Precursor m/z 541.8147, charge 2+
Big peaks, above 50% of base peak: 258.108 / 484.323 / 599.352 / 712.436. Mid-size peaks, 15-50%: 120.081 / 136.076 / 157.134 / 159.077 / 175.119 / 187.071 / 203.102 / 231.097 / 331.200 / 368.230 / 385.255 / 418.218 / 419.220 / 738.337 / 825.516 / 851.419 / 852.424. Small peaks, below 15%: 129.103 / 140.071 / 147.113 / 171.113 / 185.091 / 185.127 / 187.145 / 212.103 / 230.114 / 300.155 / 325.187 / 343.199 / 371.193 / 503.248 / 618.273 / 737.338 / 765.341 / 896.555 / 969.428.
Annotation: {"y(1)": 175.12, "y(3)": 385.26, "y(4)": 484.32, "y(5)": 599.35, "y(6)": 712.44, "y(7)": 825.52, "y(8)": 896.56, "b(2)": 187.07, "b(3)": 258.11, "b(4)": 371.19, "y(3)-NH3": 368.23, "a(2)": 159.08, "a(3)": 230.11, "a(4)": 343.20, "internal-AI-CO": 157.13, "internal-AI": 185.13, "internal-DAI": 300.16}
Sequence: ADAILDVPLR - very strong
Mods: none
Molecular formula: C48H83N13O15
Calculated monoisotopic mass: 1081.6132 Da
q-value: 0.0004
Observed mass: 1081.615 Da
Residues whose order the peaks leave open: A1-D2, P8-L9

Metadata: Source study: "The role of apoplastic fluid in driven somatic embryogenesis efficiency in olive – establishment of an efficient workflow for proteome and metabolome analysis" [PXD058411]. The analysed material came from Olea europaea subsp. europaea. Conditioned medium centrifuged, filtered (0.45/0.22 µm), lyophilized, TCA/acetone precipitated (or loaded directly), S-Trap trypsin digestion, C18 StageTip cleanup; nanoLC on 50 cm C18, 90 min gradient, Orbitrap Exploris 240 positive DDA top20 HCD. The sample: strain: cultivar Galega vulgar, embryogenic line; material: conditioned culture medium (secretome). Cleavage enzyme: trypsin. The instrument in this experiment was Orbitrap Exploris 240.